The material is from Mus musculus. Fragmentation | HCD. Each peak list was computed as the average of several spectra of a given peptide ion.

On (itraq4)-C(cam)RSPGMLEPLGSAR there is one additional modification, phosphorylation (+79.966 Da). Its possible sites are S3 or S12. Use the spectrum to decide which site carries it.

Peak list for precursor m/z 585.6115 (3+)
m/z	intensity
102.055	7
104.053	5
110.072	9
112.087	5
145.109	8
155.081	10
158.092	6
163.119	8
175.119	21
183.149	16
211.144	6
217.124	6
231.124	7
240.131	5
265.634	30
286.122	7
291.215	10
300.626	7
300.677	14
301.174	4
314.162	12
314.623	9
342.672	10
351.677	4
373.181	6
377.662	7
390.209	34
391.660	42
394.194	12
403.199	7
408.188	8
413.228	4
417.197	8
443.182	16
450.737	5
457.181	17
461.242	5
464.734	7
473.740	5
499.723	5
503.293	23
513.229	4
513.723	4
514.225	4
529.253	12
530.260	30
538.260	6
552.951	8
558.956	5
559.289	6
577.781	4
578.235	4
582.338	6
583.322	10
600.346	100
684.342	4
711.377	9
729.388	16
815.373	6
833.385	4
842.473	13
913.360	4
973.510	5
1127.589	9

With the modification on S3 there is a fit to y(4) at 390.209, b(5)^2 at 391.660 and y(6) at 600.346; with it on S12 there is not. Answer: S3 ((itraq4)-C(cam)RS(ph)PGMLEPLGSAR).

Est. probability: 99%
Annotation: {"E immonium": 102.055, "M immonium": 104.053, "R-NH3 immonium": 112.087, "intact tag": 145.109, "internal PG": 155.081, "y(1)-NH3": 158.092, "y(1)": 175.119, "internal PL-CO": 183.149, "internal PL": 211.144, "b(2)^2": 231.124, "b(3)-H3PO4^2": 265.634, "internal PGM": 286.122, "y(6)^2": 300.677, "y(6)^2+i": 301.174, "b(4)-H3PO4^2": 314.162, "b(3)^2": 314.623, "b(5)-H3PO4^2": 342.672, "y(4)-NH3": 373.181, "y(4)": 390.209, "b(5)^2": 391.660, "b(6)-H3PO4^2": 408.188, "y(8)-NH3^2": 413.228, "b(6)^2": 457.181, "b(2)": 461.242, "b(7)-H3PO4^2": 464.734, "y(5)": 503.293, "b(7)^2": 513.723, "b(7)^2+i": 514.225, "b(8)-H3PO4^2": 529.253, "b(3)-H3PO4": 530.260, "prec-H3PO4^3": 552.951, "b(9)-H3PO4^2": 577.781, "y(6)-H2O": 582.338, "y(6)-NH3": 583.322, "y(6)": 600.346, "b(5)-H3PO4": 684.342, "y(7)-H2O": 711.377, "y(7)": 729.388, "b(6)-H3PO4": 815.373, "y(8)": 842.473, "b(6)": 913.360, "y(9)": 973.510, "y(11)": 1127.589}